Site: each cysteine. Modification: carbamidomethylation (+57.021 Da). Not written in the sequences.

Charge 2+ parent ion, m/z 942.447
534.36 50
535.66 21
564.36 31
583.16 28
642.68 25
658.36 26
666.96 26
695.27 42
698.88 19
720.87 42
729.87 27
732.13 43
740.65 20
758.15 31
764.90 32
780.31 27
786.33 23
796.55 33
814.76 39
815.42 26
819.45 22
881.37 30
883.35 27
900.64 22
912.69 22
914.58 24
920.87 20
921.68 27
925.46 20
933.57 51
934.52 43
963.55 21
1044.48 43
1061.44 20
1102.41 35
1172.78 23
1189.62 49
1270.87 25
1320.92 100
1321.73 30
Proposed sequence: (carb)-NVLGHMQQGGSPTPFDR 0.85
PTMs: carbamylation on the N-terminus; Elemental formula: C79H122N26O26S; Calculated monoisotopic mass: 1882.8744 Da; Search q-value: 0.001; From protein: ATP-dependent 6-phosphofructokinase, muscle type (PFKM, P08237); Precursor neutral mass: 1882.879 Da; Residues whose order the peaks leave open: N1-V2, G4-H5, Q8-G10, S11-T13, P14-R17
Fragment ions:
534.36 50 y4
535.66 21 none
564.36 31 b5
583.16 28 none
642.68 25 none
658.36 26 none
666.96 26 none
695.27 42 b6
698.88 19 none
720.87 42 none
729.87 27 none
732.13 43 none
740.65 20 none
758.15 31 y14^2
764.90 32 none
780.31 27 none
786.33 23 none
796.55 33 none
814.76 39 y15^2
815.42 26 none
819.45 22 y7
881.37 30 none
883.35 27 none
900.64 22 none
912.69 22 none
914.58 24 none
920.87 20 none
921.68 27 none
925.46 20 none
933.57 51 none
934.52 43 none
963.55 21 none
1044.48 43 none
1061.44 20 y10
1102.41 35 none
1172.78 23 none
1189.62 49 y11
1270.87 25 none
1320.92 100 y12
1321.73 30 y12+i

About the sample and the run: Organism(s): Homo sapiens. Experimental condition: material: vastus lateralis muscle; clinical group: healthy, physically active; treatment: daily deuterium oxide (D2O) intake; time: day 8 of D2O intake. Digested with trypsin. Measured on Q Exactive HF (HCD). The fragment scans are low resolution (about ±0.5 m/z).